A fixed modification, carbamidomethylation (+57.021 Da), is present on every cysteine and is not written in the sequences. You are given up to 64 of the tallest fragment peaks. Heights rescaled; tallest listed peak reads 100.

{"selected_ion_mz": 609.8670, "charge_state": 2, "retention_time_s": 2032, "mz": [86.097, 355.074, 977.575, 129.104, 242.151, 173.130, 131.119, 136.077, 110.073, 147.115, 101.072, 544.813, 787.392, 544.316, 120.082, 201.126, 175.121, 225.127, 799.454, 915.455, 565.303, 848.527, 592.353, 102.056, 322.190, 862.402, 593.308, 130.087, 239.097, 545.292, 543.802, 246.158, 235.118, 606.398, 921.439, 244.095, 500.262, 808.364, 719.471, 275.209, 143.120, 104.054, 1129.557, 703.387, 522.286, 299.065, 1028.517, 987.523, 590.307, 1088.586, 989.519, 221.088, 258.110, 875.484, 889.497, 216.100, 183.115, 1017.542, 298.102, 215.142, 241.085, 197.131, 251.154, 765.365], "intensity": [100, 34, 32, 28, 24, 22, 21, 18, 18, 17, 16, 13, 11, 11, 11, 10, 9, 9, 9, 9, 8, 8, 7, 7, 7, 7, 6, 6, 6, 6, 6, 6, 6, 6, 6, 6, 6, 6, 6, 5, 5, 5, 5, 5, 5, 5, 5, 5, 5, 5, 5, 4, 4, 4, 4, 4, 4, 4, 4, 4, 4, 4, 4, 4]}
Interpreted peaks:
y1 +K	147.115
y2 +K	275.209
y5 +AFL	606.398
y7 +EI	848.527
y8 +E	977.575
b2 +LQ	242.151
y1-18	129.104
y1-17	130.087
y9-17	1088.586
y9-18^2+	544.316
y9-17^2+	544.813
b2-17	225.127
imm(L/I)	86.097
imm(Q)	101.072
imm(E)	102.056
imm(F)	120.082
Suggested sequence: LQEEIAFLKK [confident]
Molecular formula: C57H95N13O16 | Calculated mass: 1217.7020 Da | Error: +14.3 ppm | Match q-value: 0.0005 | Protein's organism: Homo sapiens | Neutral mass: 1217.719 Da

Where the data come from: The material is from Homo sapiens. Experimental condition: strain: HK-2; material: cells. Proteolysis: trypsin. Instrument: Q Exactive (fragmentation by HCD).